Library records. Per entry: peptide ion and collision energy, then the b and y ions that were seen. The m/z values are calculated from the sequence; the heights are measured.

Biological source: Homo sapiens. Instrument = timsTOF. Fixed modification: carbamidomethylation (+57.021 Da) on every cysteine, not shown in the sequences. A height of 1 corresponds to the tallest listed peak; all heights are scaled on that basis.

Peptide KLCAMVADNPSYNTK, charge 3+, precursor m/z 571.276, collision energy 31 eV
-----
612.299 / 1.00 "y5"
594.281 / 0.75 "b11^2+"
473.254 / 0.74 "b4"
709.352 / 0.71 "y6"
774.400 / 0.65 "b7"
604.295 / 0.46 "b5"
889.427 / 0.46 "b8"
355.179 / 0.44 "y6^2+"
402.217 / 0.37 "b3"
703.363 / 0.31 "b6"
525.267 / 0.20 "y4"
-----

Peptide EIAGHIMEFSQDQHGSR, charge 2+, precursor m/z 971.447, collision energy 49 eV
-----
508.251 / 1.00 "b5"
584.290 / 0.99 "y5"
914.407 / 0.79 "y8"
243.134 / 0.74 "b2"
456.231 / 0.68 "y4"
1321.559 / 0.55 "y11"
621.336 / 0.47 "b6"
1434.643 / 0.43 "y12"
881.419 / 0.42 "b8"
1028.487 / 0.42 "b9"
752.376 / 0.38 "b7"
1061.476 / 0.37 "y9"
1115.519 / 0.37 "b10"
1358.604 / 0.33 "b12"
1190.518 / 0.25 "y10"
699.317 / 0.20 "y6"
-----

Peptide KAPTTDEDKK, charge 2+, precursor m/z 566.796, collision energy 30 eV
-----
933.452 / 1.00 "y8"
1004.490 / 0.48 "y9"
275.208 / 0.45 "y2"
634.304 / 0.34 "y5"
836.400 / 0.32 "y7"
858.384 / 0.28 "b8"
735.352 / 0.19 "y6"
390.235 / 0.18 "y3"
743.357 / 0.18 "b7"
614.314 / 0.13 "b6"
986.479 / 0.10 "b9"
519.277 / 0.07 "y4"
-----

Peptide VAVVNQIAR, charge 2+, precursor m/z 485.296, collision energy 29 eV
-----
700.410 / 1.00 "y6"
601.342 / 0.93 "y5"
799.478 / 0.47 "y7"
870.516 / 0.44 "y8"
487.299 / 0.35 "y4"
359.240 / 0.34 "y3"
246.156 / 0.31 "y2"
270.181 / 0.21 "b3"
369.250 / 0.21 "b4"
611.351 / 0.14 "b6"
483.293 / 0.09 "b5"
795.472 / 0.06 "b8"
-----

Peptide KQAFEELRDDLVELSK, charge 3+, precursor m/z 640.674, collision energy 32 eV
-----
832.430 / 1.00 "y14^2+"
475.266 / 0.72 "b4"
896.460 / 0.72 "y15^2+"
1117.564 / 0.64 "b9"
234.145 / 0.63 "y2"
347.229 / 0.54 "y3"
688.424 / 0.52 "y6"
594.335 / 0.51 "y10^2+"
843.938 / 0.50 "b14^2+"
787.396 / 0.49 "b13^2+"
723.378 / 0.47 "y12^2+"
476.271 / 0.40 "y4"
722.875 / 0.39 "b12^2+"
846.436 / 0.38 "b7"
658.856 / 0.36 "y11^2+"
796.912 / 0.36 "y13^2+"
575.340 / 0.35 "y5"
887.455 / 0.24 "b15^2+"
803.451 / 0.24 "y7"
918.478 / 0.23 "y8"
673.341 / 0.22 "b11^2+"
-----

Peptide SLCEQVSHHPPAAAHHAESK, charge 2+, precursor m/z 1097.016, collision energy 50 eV
-----
361.154 / 1.00 "b3"
941.415 / 0.88 "b8"
1078.474 / 0.35 "b9"
717.324 / 0.34 "b6"
1115.559 / 0.30 "y11"
571.283 / 0.09 "y5"
-----

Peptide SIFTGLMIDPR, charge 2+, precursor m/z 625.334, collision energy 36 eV
-----
272.172 / 1.00 "y2"
631.323 / 0.22 "y5"
902.476 / 0.18 "y8"
801.429 / 0.17 "y7"
744.407 / 0.15 "y6"
387.199 / 0.14 "y3"
750.385 / 0.14 "b7"
1049.545 / 0.13 "y9"
500.283 / 0.12 "y4"
506.261 / 0.10 "b5"
348.192 / 0.07 "b3"
-----

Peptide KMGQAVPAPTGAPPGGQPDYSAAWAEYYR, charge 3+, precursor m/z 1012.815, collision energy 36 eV
-----
615.328 / 1.00 "b6"
773.396 / 0.85 "b17^2+"
958.442 / 0.74 "y7"
783.418 / 0.71 "b8"
964.434 / 0.70 "y17^2+"
1211.559 / 0.69 "y23^2+"
1028.463 / 0.67 "y19^2+"
915.908 / 0.64 "y16^2+"
501.246 / 0.61 "y3"
1075.520 / 0.55 "b23^2+"
746.331 / 0.54 "y12^2+"
1491.654 / 0.49 "y12"
516.260 / 0.48 "b5"
603.819 / 0.48 "b13^2+"
701.325 / 0.47 "y5"
960.967 / 0.46 "b20^2+"
1004.483 / 0.46 "b21^2+"
999.953 / 0.32 "y18^2+"
1109.577 / 0.30 "b12"
-----

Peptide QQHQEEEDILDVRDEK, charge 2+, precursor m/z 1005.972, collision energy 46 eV
-----
646.352 / 1.00 "y5"
394.183 / 0.57 "b3"
987.547 / 0.43 "y8"
761.379 / 0.33 "y6"
1360.659 / 0.29 "y11"
-----

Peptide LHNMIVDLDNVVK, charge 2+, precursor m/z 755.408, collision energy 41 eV
-----
365.193 / 1.00 "b3"
901.499 / 0.90 "y8"
609.318 / 0.90 "b5"
251.150 / 0.85 "b2"
496.234 / 0.74 "b4"
802.430 / 0.62 "y7"
459.293 / 0.56 "y4"
936.497 / 0.55 "b8"
1259.666 / 0.52 "y11"
708.386 / 0.50 "b6"
823.413 / 0.47 "b7"
687.404 / 0.45 "y6"
246.181 / 0.36 "y2"
1014.583 / 0.31 "y9"
574.320 / 0.30 "y5"
1145.623 / 0.24 "y10"
1051.524 / 0.22 "b9"
1165.567 / 0.20 "b10"
345.250 / 0.11 "y3"
1264.635 / 0.05 "b11"
-----